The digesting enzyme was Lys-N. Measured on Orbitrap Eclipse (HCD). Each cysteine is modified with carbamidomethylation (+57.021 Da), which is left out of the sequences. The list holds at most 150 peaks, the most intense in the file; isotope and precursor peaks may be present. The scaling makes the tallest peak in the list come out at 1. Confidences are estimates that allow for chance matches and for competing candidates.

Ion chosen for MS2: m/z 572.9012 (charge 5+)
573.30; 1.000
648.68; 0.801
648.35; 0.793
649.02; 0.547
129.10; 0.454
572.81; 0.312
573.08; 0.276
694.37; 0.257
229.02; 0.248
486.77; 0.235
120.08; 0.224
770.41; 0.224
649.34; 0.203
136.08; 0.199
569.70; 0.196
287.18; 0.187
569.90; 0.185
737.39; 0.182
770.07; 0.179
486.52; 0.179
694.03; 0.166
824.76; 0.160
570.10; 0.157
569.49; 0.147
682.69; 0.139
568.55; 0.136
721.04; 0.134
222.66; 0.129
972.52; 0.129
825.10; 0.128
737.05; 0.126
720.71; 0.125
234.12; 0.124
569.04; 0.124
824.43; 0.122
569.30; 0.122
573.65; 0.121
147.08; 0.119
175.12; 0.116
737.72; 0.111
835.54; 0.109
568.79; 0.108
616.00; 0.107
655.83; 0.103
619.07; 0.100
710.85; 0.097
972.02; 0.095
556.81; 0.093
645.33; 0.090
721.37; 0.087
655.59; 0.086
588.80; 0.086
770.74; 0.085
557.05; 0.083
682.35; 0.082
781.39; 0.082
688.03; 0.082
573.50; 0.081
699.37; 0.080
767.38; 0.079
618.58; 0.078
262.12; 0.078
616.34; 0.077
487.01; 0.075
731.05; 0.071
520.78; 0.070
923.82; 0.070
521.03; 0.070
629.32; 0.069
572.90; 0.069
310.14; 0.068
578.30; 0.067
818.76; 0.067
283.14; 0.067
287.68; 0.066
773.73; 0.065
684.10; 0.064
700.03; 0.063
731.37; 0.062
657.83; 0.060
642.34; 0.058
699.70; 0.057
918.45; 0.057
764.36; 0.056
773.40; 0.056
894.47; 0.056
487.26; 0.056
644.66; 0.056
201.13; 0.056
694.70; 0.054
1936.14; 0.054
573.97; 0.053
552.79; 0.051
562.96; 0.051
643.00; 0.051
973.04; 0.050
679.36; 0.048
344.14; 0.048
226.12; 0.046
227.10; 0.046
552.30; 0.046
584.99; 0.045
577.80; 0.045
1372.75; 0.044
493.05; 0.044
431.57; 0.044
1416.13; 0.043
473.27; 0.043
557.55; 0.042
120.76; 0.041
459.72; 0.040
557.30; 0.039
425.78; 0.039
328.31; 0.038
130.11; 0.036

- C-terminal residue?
  Residue: arginine (R).

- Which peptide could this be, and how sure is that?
  KNFYVEHPEVARLTPYEVDELRR
Certainty: secure

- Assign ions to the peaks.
  120.08: imm(F), 136.08: imm(Y), 175.12: y1, 222.66: y3^2, 226.12: b2-NH3, 287.18: y4^2, 287.68: y4^2+i, 344.14: EVD internal, 459.72: b7^2, 569.30: precursor-H2O^5, 569.49: precursor-NH3^5, 569.70: precursor-NH3^5+i, 569.90: precursor-NH3^5+2i, 570.10: precursor-NH3^5+3i, 572.90: precursor^5, 588.80: y9^2, 616.00: y15^3, 616.34: y15^3+i, 648.35: y16^3, 648.68: y16^3+i, 649.02: y16^3+2i, 657.83: b11^2, 694.03: y17^3, 694.37: y17^3+i, 694.70: y17^3+2i, 737.05: y18^3, 737.39: y18^3+i, 737.72: y18^3+2i, 764.36: b6-NH3, 770.07: y19^3, 770.41: y19^3+i, 770.74: y19^3+2i, 781.39: b6, 824.43: y20^3, 918.45: b7, 972.02: y16^2, 972.52: y16^2+i

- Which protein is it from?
  Probable ATP-dependent RNA helicase DDX17 (DDX17, Q92841), residues 132 to 154.

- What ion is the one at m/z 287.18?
  The peak at m/z 287.18 is assigned to y4^2, which represents the last 4 residues (ELRR), charge 2+.

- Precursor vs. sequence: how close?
  The theoretical value, m/z 572.9006, yields a relative error of +1.0 ppm.